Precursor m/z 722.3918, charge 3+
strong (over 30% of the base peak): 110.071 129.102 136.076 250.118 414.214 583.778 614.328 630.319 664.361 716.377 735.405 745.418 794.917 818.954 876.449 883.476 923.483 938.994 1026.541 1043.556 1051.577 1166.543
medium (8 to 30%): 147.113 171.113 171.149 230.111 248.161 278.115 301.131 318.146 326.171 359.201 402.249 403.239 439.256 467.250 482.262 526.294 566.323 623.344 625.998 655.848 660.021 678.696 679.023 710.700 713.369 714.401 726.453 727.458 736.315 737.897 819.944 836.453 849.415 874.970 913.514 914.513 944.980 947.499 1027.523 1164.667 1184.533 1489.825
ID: LGTQEFPEVLKSTPGVYATK
P(correct): 0.99
Elemental formula: C99H157N23O31; Bond coverage: 14 of 19; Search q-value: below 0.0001; Protein match: TonB-dependent receptor plug (Celly_1082, F0REV6); Location: 133-152; Taxon: Cellulophaga lytica; Stretches of unproven order: P7-V9, P14-V16, Y17-A18
Labelled peaks: {"y1-H2O+": 129.10, "Y immonium": 136.08, "y1+": 147.11, "b2+": 171.11, "y2+": 248.16, "internal PEV": 326.17, "y7-H2O++": 359.20, "internal PEVL": 439.26, "y4+": 482.26, "y10++": 526.29, "precursor-H2O+++": 716.38, "y7+": 735.41, "y14++": 745.42, "y15++": 818.95, "y8+": 836.45, "y16-NH3++": 874.97, "y16++": 883.48, "y9+": 923.48, "y17-NH3++": 938.99, "y17++": 947.50, "y19++": 1026.54, "y10+": 1051.58, "y11+": 1164.67, "y14+": 1489.83}

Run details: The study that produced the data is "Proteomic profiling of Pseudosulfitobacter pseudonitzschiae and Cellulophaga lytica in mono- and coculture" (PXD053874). Species listed for the study: Cellulophaga lytica and Pseudosulfitobacter pseudonitzschiae. Sample conditions: material: cells from agar colonies; medium: RMAR agar (1.2% agar). The digesting enzyme was trypsin. Instrument: Orbitrap Exploris 480; fragmentation: HCD.